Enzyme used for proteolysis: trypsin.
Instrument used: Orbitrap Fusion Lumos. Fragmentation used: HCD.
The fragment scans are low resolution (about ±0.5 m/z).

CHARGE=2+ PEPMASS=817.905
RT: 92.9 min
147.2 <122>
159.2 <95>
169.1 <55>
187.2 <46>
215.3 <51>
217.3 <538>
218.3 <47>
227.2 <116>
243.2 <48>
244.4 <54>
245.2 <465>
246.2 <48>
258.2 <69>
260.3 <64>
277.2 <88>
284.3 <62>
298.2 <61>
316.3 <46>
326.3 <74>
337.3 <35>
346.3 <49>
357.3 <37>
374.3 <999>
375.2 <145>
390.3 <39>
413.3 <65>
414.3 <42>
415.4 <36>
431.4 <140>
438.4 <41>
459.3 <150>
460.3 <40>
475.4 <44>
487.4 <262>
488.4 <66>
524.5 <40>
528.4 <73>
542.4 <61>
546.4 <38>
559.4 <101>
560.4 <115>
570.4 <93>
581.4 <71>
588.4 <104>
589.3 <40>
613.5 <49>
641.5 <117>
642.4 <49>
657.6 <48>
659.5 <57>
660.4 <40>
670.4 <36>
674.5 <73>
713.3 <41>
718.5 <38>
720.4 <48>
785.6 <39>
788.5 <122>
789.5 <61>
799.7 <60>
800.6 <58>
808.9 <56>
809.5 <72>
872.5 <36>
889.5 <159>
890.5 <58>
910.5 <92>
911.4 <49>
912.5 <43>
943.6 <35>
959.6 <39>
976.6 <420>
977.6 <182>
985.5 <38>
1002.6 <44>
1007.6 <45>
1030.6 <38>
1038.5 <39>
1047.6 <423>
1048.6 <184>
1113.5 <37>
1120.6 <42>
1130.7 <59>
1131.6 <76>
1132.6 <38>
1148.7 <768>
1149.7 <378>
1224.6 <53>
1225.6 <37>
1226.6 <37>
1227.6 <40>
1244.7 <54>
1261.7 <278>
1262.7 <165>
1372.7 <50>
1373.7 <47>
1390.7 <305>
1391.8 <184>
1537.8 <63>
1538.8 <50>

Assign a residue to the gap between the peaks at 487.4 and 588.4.
A residue mass of 101.0, that of threonine (T), matches the observed gap of 101.0.

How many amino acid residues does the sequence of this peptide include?
It has 15 residues.

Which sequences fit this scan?
PFEITASTNNEGNLK
Posterior probability: 99%
Close rivals: none close

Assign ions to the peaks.
147.2 = y1, 217.3 = a2, 227.2 = b2-18, 243.2 = y2-17, 245.2 = b2, 260.3 = y2, 346.3 = a3, 357.3 = y3-17, 374.3 = b3 or y3, 413.3 = y4-18, 431.4 = y4, 459.3 = a4, 487.4 = b4, 488.4 = b4 13C, 524.5 = y10^2, 542.4 = y5-18, 560.4 = y5, 570.4 = b5-18, 588.4 = b5, 589.3 = b5 13C, 641.5 = b6-18, 659.5 = b6, 674.5 = y6, 718.5 = a7, 788.5 = y7, 789.5 = y7 13C, 872.5 = y8-17, 889.5 = y8, 890.5 = y8 13C, 943.6 = b9-18, 959.6 = y9-17, 976.6 = y9, 977.6 = y9 13C, 1030.6 = y10-17, 1047.6 = y10, 1048.6 = y10 13C, 1130.7 = y11-18, 1131.6 = y11-17, 1132.6 = y11-17 13C, 1148.7 = y11, 1149.7 = y11 13C, 1261.7 = y12, 1262.7 = y12 13C, 1372.7 = y13-18, 1390.7 = y13, 1391.8 = y13 13C, 1537.8 = y14, 1538.8 = y14 13C

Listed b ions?
b2, b4, b5 and b6.

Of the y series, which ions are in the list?
y1, y2, y4, y5, y6, y7, y8, y9, y10, y11, y12, y13 and y14.

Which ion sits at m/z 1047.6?
m/z 1047.6 is labelled y10, which refers to the last 10 residues (ASTNNEGNLK), charge 1+.